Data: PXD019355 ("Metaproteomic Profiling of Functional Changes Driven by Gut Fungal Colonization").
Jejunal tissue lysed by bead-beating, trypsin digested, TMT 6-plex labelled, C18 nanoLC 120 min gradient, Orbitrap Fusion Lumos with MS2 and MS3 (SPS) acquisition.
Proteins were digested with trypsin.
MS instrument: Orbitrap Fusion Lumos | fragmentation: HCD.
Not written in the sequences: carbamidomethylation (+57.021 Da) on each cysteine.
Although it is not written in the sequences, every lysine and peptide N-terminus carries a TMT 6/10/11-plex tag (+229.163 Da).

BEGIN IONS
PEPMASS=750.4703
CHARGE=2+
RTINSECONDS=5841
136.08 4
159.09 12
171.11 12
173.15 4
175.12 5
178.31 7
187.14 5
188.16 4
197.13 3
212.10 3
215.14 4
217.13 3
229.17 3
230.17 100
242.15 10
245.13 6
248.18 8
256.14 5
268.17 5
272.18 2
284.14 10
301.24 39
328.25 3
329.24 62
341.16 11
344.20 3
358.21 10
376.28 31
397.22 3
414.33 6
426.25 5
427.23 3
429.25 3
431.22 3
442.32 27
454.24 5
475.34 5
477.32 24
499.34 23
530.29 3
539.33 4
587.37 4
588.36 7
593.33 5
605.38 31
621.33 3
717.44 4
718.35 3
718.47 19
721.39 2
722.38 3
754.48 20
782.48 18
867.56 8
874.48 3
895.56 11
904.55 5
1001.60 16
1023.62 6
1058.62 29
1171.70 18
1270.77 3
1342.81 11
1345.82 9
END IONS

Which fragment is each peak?
376.28 → y1 +K
477.32 → y2 +T
605.38 → y3 +Q
718.47 → y4 +I
904.55 → y5 +W
1001.60 → y6 +P
1058.62 → y7 +G
1171.70 → y8 +I
329.24 → b1 +V
442.32 → b2 +I
499.34 → b3 +G
782.48 → b5 +PW
895.56 → b6 +I
1023.62 → b7 +Q
587.37 → y3-H2O
588.36 → y3-NH3
301.24 → a1
414.33 → a2
754.48 → a5
867.56 → a6
171.11 → internal IG
242.15 → internal IQ
256.14 → internal PW-CO
268.17 → internal IGP
284.14 → internal PW
341.16 → internal GPW
397.22 → internal PWI
454.24 → internal IGPW
159.09 → Imm-W
230.17 → tag ion

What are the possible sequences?
1. VIGPWIQTK [99%]

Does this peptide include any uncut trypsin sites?
It has none.

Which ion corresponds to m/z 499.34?
The ion observed at m/z 499.34 is b3. It represents the first 3 residues (VIG), charge 1+.

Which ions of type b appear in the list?
b1, b2, b3, b5, b6 and b7.

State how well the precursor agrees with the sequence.
The deviation from the calculated m/z of 750.4711 is -1.1 ppm.